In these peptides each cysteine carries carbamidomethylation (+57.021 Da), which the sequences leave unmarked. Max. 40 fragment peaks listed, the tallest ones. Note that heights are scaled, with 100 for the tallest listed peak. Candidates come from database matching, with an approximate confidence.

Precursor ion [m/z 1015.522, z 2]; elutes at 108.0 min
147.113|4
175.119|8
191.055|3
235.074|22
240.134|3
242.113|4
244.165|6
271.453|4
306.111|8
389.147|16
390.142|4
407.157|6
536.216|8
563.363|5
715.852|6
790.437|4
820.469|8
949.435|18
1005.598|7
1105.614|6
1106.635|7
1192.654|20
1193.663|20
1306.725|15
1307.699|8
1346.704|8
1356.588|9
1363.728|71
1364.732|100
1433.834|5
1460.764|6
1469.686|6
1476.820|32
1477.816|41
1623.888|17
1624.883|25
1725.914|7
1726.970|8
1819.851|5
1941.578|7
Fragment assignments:
y1 175.119
y4 563.363
y6 820.469
y10 1192.654
y11 1306.725
y12 1363.728
y13 1476.820
y14 1623.888
b2 235.074
b3 306.111
b4 407.157
y12-NH3 1346.704
b3-CH4SO 242.113
b4-H2O 389.147
b5-H2O 536.216
y10 isotope 1193.663
y12 isotope 1364.732
y13 isotope 1477.816
y14 isotope 1624.883
First choice: M[Oxidation]SATFIGNSTAIQELFKR
P(correct): 0.50
Other contenders: M[Oxidation]SATFIGNSTAIQEIFKR 0.50
Neutral mass: 2029.029 Da

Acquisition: The sample originates from Mytilus edulis. Sample details: material: digestive gland mitochondria; extract: phosphoprotein enrichment; treatment: hypoxia-reoxygenation (10 min anoxia, 15 min reoxygenation). The enzyme used for digestion was trypsin. MS used: Q Exactive.